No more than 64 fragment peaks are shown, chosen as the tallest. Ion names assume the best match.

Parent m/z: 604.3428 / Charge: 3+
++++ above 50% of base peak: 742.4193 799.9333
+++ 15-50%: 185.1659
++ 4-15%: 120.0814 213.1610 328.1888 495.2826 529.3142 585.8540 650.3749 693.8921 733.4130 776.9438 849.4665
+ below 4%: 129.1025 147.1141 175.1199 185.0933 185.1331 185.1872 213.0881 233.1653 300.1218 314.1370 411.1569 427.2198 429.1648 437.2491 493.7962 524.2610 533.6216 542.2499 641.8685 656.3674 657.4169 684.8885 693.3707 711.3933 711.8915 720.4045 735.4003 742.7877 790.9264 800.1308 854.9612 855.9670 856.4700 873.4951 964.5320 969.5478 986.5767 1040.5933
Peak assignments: 175.1199 y(1) +R, 657.4169 y(6), 873.4951 y(8) +SE, 437.2491 y(8)++, 986.5767 y(9) +L, 493.7962 y(9)++, 529.3142 y(10)++ +A, 585.8540 y(11)++ +I, 650.3749 y(12)++ +E, 693.8921 y(13)++ +S, 742.4193 y(14)++ +P, 495.2826 y(14)+++, 799.9333 y(15)++ +D, 533.6216 y(15)+++, 849.4665 y(16)++ +V, 213.1610 b(2) +LV, 328.1888 b(3) +D, 856.4700 y(8)-NH3, 969.5478 y(9)-NH3, 1040.5933 y(10)-NH3, 641.8685 y(12)-NH3++, 684.8885 y(13)-H2O++, 733.4130 y(14)-H2O++, 790.9264 y(15)-H2O++, 185.1659 a(2), 185.0933 internal PS, 213.0881 internal DP, 300.1218 internal DPS, 314.1370 internal PSE, 427.2198 internal PSEI, 429.1648 internal DPSE
Leading candidate: LVDPSEIALSEGIGVRR, near certain, 99%
PTMs: none
Precursor mass error: +6.5 ppm
Explained intensity: 87%
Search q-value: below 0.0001
Protein match: Glycine--tRNA ligase beta subunit (glyS, A0A8S0VYY1)
Species: Acididesulfobacillus acetoxydans

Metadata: Sample organism: Acididesulfobacillus acetoxydans. Conditions of this sample: strain: DSM 29876; material: cells; medium: anoxic basal medium with glycerol and yeast extract; time: mid-exponential phase; treatment: sulfate as electron acceptor (20 mM sulfate). Protease: trypsin. MS2 spectra: HCD, acquired on Orbitrap Exploris 480.